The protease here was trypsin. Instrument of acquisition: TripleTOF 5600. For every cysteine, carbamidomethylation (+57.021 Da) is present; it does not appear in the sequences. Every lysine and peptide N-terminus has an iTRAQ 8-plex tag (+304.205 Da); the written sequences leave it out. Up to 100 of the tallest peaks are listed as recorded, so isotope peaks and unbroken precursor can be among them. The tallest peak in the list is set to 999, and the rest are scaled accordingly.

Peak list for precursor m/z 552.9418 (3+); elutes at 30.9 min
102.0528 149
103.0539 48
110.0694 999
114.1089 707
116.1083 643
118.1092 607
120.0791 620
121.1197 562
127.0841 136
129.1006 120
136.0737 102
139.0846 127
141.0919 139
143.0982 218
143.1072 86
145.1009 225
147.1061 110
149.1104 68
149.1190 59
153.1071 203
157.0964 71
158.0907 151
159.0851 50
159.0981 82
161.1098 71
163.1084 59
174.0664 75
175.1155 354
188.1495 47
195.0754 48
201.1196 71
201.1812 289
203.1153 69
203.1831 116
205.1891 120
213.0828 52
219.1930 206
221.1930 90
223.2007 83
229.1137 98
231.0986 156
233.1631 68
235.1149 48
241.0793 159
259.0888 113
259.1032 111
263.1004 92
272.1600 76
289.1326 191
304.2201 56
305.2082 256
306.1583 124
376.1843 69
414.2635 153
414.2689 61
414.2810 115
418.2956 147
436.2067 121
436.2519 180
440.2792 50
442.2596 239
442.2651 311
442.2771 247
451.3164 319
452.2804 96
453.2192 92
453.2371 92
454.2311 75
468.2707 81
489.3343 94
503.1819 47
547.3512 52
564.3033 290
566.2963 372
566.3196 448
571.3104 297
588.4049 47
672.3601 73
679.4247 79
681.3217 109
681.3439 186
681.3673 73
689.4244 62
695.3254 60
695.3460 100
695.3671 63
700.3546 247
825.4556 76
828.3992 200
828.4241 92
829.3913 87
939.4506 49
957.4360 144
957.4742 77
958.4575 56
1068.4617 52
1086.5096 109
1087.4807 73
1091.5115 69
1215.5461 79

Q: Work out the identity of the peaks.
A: 175.12: y1+ +R; 306.16: y2+ +M; 453.22: y3+ +F; 566.32: y4+ +L; 681.34: y5+ +D; 828.40: y6+ +F; 957.44: y7+ +E; 1086.51: y8+ +E; 1215.55: y9+ +E; 442.28: b1+ +H; 571.31: b2+ +E; 700.35: b3+ +E; 829.39: b4+ +E; 1091.51: b6+ +FD; 158.09: y1-NH3+; 289.13: y2-NH3+; 436.21: y3-NH3+; 939.45: y7-H2O+; 1068.46: y8-H2O+; 958.46: b5-H2O+; 414.28: a1+; 672.36: a3+; 376.18: int FDL; 110.07: imm H; 114.11: reporter ion; 116.11: reporter ion; 118.11: reporter ion; 121.12: reporter ion

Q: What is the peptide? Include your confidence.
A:
1. HEEEFDLFMR: 0.99

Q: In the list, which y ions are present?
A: y1, y2, y3, y4, y5, y6, y7, y8 and y9.

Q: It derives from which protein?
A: SWI/SNF related, matrix associated, actin dependent regulator of chromatin, subfamily a, member 4 (SMARCA4, A0ABI8ALK5), residues 1308 to 1317.

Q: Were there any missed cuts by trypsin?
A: No missed cleavages.

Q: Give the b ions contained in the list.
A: b1, b2, b3, b4 and b6.